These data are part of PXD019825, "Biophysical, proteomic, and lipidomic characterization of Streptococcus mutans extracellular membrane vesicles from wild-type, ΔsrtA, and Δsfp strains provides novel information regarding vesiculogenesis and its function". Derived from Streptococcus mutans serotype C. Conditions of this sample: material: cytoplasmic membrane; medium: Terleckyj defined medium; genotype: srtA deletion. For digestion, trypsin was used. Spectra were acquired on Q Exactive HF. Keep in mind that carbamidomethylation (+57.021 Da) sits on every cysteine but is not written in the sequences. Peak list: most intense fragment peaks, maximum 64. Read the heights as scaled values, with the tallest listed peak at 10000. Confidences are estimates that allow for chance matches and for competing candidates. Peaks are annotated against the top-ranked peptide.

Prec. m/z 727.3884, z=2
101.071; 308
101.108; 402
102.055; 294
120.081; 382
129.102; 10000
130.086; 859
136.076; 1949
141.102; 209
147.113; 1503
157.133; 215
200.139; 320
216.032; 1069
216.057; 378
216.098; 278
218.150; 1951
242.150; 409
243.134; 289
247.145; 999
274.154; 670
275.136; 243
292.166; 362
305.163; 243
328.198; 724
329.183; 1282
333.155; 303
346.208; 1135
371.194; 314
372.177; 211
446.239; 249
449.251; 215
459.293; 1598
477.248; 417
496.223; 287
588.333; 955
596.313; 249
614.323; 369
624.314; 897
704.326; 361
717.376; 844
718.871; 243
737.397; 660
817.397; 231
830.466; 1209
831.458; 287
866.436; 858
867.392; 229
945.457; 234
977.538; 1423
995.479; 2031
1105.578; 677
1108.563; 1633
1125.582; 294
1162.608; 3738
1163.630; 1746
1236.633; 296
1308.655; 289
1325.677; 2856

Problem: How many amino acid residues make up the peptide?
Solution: Residues: 13.

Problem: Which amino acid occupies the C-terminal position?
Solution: K = lysine.

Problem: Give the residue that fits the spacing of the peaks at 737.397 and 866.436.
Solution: gap=129.039; residue=glutamate (E); residue mass=129.043

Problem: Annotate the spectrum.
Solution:
ion	m/z
y1	147.113
y2	218.150
y3	346.208
y4	459.293
y5	588.333
y6	717.376
y7	830.466
y8	977.538
y10	1105.578
y11	1162.608
y12	1325.677
b2	292.166
b5	477.248
b6	624.314
b7	737.397
b8	866.436
b9	995.479
b10	1108.563
b11	1236.633
y1-H2O	129.102
y1-NH3	130.086
y2-H2O	200.139
y3-H2O	328.198
y3-NH3	329.183
y12-NH3	1308.655
b2-H2O	274.154
b2-NH3	275.136
a1	101.108
a5	449.251
precursor-NH3^2+	718.871
internal-LQ	242.150
internal-LE	243.134
internal-GGAF	333.155
internal-ELQ	371.194
internal-LEE	372.177
imm Q	101.071
imm E	102.055
imm F	120.081
imm Y	136.076

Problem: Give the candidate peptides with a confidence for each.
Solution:
* KYGGAFLEELQAK, very strong

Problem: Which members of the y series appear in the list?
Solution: y1, y2, y3, y4, y5, y6, y7, y8, y10, y11 and y12.